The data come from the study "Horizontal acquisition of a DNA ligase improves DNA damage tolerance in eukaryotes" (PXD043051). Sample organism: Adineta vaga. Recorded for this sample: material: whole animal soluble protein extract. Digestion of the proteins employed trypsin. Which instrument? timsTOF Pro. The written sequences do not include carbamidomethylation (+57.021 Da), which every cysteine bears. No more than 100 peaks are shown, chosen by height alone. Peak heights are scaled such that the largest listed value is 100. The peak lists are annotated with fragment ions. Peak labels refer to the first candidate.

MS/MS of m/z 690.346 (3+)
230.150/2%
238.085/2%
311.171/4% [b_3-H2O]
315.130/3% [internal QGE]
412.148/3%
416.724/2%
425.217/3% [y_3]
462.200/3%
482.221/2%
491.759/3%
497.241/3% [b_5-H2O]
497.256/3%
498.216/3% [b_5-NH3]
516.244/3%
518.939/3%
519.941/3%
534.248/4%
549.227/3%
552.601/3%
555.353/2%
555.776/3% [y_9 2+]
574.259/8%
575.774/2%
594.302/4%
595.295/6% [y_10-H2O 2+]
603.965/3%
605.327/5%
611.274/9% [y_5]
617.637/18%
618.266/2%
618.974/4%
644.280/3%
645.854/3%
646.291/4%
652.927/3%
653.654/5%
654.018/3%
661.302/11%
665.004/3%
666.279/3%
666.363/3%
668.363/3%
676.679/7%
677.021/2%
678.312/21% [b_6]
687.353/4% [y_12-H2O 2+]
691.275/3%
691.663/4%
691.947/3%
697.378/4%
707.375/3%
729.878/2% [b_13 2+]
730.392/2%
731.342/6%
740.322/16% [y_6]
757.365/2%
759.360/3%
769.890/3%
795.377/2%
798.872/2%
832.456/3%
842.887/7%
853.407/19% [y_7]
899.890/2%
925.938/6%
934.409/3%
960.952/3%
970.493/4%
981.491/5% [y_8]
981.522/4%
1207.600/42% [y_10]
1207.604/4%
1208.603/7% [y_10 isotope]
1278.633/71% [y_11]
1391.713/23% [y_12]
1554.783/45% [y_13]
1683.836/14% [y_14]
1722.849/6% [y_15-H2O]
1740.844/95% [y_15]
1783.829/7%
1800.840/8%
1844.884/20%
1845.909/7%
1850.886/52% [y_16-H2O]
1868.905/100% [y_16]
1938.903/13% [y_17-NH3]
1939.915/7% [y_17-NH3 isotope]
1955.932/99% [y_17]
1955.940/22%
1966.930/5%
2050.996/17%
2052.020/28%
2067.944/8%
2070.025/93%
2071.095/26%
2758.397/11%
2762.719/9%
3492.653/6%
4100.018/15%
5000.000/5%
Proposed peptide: LSQGEYIAPEKIEDAYSR
Posterior probability: 0.99
Modifications: none; Formula: C91H141N23O32; Calculated mass: 2068.0113 Da; Matched intensity: 57%; Precursor neutral mass: 2068.016 Da; Order not fixed by the main ion series: D14-A15, Y16-R18